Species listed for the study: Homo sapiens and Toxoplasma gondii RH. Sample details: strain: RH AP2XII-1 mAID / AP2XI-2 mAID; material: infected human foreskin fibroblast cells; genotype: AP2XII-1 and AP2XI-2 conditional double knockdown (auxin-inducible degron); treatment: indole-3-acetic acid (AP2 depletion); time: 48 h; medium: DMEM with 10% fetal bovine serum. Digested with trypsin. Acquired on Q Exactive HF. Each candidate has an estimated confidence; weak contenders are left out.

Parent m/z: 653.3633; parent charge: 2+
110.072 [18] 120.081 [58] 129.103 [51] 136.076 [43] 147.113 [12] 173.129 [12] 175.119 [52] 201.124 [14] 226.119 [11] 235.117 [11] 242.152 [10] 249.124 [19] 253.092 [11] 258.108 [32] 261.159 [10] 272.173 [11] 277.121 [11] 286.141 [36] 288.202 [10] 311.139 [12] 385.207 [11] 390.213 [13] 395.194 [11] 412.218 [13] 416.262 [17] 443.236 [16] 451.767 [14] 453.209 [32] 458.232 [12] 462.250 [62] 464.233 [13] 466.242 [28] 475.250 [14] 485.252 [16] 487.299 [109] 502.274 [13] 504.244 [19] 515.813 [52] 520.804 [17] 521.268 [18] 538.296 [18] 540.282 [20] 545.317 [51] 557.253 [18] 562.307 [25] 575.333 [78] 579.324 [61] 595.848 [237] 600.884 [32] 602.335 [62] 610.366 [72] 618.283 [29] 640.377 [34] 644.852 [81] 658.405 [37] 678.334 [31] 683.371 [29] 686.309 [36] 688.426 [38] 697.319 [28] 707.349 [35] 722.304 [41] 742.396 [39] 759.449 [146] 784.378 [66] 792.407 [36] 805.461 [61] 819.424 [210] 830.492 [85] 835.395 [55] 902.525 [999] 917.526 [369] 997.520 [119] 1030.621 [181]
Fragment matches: 175.119 [y1], 462.250 [y4], 575.333 [y5], 688.426 [y6], 759.449 [y7], 830.492 [y8], 917.526 [y9], 1030.621 [y10], 515.813 [y10^2], 258.108 [b3-H2O], 458.232 [b5-H2O], 644.852 [p-NH3^2]
Best hit: STSLSAAILGMVR
Est. probability: 99%
Alternative assignments: -
PTMs: none
Formula: C55H100N16O18S
Monoisotopic mass: 1304.7122 Da
Error: -0.1 ppm
Explained intensity: 27%
Order taken from the database: S1-S3, G10-V12